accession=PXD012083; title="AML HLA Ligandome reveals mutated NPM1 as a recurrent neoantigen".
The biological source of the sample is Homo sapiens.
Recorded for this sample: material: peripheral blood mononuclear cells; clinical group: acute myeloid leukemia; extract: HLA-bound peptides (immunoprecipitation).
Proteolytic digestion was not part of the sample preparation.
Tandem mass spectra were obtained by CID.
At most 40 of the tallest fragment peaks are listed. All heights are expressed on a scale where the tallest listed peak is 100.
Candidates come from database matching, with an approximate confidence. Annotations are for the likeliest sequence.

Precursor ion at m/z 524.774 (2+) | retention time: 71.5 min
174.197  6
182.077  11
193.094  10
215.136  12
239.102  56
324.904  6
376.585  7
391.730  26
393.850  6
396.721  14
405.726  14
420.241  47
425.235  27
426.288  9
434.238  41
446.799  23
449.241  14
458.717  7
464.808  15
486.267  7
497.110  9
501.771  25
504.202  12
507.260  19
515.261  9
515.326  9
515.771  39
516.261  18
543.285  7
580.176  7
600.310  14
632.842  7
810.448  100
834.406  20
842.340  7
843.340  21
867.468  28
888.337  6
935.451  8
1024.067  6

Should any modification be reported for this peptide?
No.

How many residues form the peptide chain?
It contains 10 residues.

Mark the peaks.
810.448 [b8], 239.102 [y2], 434.238 [b9²⁺], 515.771 [prec-H2O²⁺], 867.468 [b9], 425.235 [b9-H2O²⁺], 834.406 [y8], 516.261 [prec-NH3²⁺], 449.241 [y4], 405.726 [b8²⁺], 396.721 [b8-H2O²⁺], 600.310 [b6], 215.136 [b2], 935.451 [y9], 543.285 [b5], 486.267 [b4]

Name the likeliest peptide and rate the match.
LTDRGGPLGY (confidence 99%)

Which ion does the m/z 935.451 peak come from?
m/z 935.451 is identified as y9, representing the last 9 residues (TDRGGPLGY), charge 1+.

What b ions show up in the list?
b2, b4, b5, b6, b8 and b9.

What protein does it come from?
ADAMTS-like protein 4 (ADAMTSL4, Q6UY14), residues 491 to 500.